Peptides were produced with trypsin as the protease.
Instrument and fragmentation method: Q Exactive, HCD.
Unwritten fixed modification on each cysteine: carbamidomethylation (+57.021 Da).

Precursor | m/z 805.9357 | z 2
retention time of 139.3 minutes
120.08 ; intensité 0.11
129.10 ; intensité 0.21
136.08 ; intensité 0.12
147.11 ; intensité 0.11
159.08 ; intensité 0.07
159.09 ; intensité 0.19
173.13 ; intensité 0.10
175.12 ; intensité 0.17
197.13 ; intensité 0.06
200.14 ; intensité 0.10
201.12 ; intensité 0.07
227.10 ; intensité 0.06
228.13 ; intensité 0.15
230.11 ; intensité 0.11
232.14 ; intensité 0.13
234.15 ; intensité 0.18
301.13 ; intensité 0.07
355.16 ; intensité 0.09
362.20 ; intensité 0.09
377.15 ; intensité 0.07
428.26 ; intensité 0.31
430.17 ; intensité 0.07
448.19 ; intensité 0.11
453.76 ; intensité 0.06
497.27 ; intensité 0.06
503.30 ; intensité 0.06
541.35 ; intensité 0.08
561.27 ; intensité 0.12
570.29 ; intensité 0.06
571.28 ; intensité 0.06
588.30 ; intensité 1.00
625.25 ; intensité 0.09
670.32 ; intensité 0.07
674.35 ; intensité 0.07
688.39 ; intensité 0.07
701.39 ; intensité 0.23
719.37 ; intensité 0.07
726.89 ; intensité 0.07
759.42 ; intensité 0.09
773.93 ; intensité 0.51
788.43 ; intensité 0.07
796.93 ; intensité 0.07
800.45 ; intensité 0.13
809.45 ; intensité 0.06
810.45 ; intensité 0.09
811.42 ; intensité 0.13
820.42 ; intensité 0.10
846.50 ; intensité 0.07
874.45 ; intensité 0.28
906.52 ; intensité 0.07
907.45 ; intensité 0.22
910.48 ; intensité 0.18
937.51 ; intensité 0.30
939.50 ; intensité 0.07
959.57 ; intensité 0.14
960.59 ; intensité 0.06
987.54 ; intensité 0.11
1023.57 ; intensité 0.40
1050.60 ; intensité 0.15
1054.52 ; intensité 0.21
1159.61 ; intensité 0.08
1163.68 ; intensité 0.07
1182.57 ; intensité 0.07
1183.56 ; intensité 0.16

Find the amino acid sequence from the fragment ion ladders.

For precursor m/z 805.9357 and charge 2+: neutral mass 1609.857 Da.

The y ions, taken from the C-terminus, build up from water plus a proton (19.018):
y1 147.11: +128.09 = K
y2 234.15: +87.04 = S
y3 362.20: +128.05 = Q
y5 588.30: +226.10 = possibly E + P
y6 701.39: +113.09 = L/I
y7 800.45: +99.06 = V
y8 937.51: +137.06 = H
y9 1050.60: +113.09 = L/I
y10 1163.68: +113.08 = L/I
Last y -> MH+ (whole peptide): 447.18 = residues not identified by this step

The b ladder begins at 1.007 (a proton) and is read from the N-terminus:
b2 159.08: +158.07 = possibly A + S, or G + T
b3 230.11: +71.03 = A
b4 377.15: +147.04 = M(+15.99)
b5 448.19: +71.04 = A
b6 561.27: +113.08 = L/I
b7 674.35: +113.08 = L/I
b8 811.42: +137.07 = H
b9 910.48: +99.06 = V
b10 1023.57: +113.09 = L/I

Combined: <gap 158.07>AM[+15.9949]ALLHVL<gap 226.10>QSK. These steps give only the mass of each gap. L is written for L/I.

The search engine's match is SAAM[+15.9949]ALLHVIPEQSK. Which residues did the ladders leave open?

158.07 = SA (calculated 158.069)
226.10 = PE (calculated 226.095)
The peptide's calculated mass is 1609.850 Da.

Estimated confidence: very strong
Matched peaks: 588.30: y5, 773.93: parent-CH4SO(2+), 1023.57: b10, 937.51: y8, 701.39: y6, 129.10: y1-H2O, 234.15: y2, 910.48: b9, 1050.60: y9, 959.57: b10-CH4SO, 800.45: y7, 811.42: b8, 561.27: b6, 230.11: b3, 147.11: y1, 448.19: b5, 355.16: int(PEQ), 362.20: y3, 159.08: b2, 377.15: b4, 796.93: parent-H2O(2+), 674.35: b7, 726.89: y13(2+), 430.17: b5-H2O, 1163.68: y10, 227.10: int(PE), 571.28: y5-NH3, 497.27: b6-CH4SO, 570.29: y5-H2O